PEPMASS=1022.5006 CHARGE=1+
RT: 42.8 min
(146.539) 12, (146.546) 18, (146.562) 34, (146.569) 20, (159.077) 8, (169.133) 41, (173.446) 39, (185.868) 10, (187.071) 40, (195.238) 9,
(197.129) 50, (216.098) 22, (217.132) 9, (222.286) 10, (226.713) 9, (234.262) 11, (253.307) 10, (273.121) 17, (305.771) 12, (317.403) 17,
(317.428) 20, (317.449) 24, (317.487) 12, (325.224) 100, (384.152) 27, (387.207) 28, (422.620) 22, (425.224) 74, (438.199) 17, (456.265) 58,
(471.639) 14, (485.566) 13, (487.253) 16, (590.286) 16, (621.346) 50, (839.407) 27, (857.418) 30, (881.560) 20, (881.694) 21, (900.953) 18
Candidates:
1) GESQPVKMF [98%]
Molecular formula: C45H71N11O14S
Theoretical neutral mass: 1021.4903 Da
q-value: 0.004
Protein: Clathrin heavy chain 1 (CLTC, Q00610)
Residues: 134-142
Observed mass: 1021.493 Da
Order not fixed by the main ion series: G1-E2, S3-Q4, P5-V6, K7-M8
Annotated peaks:
(146.539) 12 [none], (146.546) 18 [none], (146.562) 34 [none], (146.569) 20 [none], (159.077) 8 [a2+], (169.133) 41 [none], (173.446) 39 [none], (185.868) 10 [none], (187.071) 40 [b2+], (195.238) 9 [none],
(197.129) 50 [none], (216.098) 22 [none], (217.132) 9 [none], (222.286) 10 [none], (226.713) 9 [none], (234.262) 11 [none], (253.307) 10 [none], (273.121) 17 [none], (305.771) 12 [none], (317.403) 17 [none],
(317.428) 20 [none], (317.449) 24 [none], (317.487) 12 [none], (325.224) 100 [PVK internal], (384.152) 27 [b4-H2O+], (387.207) 28 [none], (422.620) 22 [none], (425.224) 74 [y3+], (438.199) 17 [none], (456.265) 58 [PVKM internal],
(471.639) 14 [none], (485.566) 13 [none], (487.253) 16 [none], (590.286) 16 [none], (621.346) 50 [y5+], (839.407) 27 [b8-H2O+], (857.418) 30 [b8+], (881.560) 20 [none], (881.694) 21 [none], (900.953) 18 [none]

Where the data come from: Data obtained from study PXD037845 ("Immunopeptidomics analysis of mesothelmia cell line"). Sample species: Homo sapiens. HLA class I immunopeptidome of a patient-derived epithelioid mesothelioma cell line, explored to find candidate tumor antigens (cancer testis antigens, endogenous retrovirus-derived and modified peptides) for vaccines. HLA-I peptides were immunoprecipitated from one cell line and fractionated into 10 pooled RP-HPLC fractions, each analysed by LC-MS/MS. The peptides went into the measurement without being digested by a protease. The data come from Orbitrap Fusion.